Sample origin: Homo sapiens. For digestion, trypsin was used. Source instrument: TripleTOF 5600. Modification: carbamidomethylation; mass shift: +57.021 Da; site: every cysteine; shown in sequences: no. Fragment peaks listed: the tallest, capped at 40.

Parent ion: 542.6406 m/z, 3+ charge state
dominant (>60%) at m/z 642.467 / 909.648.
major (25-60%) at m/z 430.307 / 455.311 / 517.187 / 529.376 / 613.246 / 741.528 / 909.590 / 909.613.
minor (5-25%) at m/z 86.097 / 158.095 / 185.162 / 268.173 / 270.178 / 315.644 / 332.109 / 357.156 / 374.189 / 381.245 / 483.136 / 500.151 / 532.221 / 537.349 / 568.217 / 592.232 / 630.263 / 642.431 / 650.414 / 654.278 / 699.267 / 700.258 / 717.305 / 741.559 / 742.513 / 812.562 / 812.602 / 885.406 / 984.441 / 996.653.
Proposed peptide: NAGNCLSPAVIVGLLK (prob. 0.99)
Molecular formula: C71H124N20O21S | Matched intensity: 58% | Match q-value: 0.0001 | From protein: D-3-phosphoglycerate dehydrogenase (PHGDH, O43175) | Order not fixed by the main ion series: N1-N4, G13-K16
Peak labels: y6 (642.467), y5 (529.376), y9²⁺ (455.311), y9 (909.613), b5 (517.187), y7 (741.528), y4 (430.307), b6-NH3 (613.246), immonium L/I (86.097), b7 (717.305), b9 (885.406), y10 (996.653), y8 (812.562), b6 (630.263), b5-NH3 (500.151), a2 (158.095), b10 (984.441), b4 (357.156)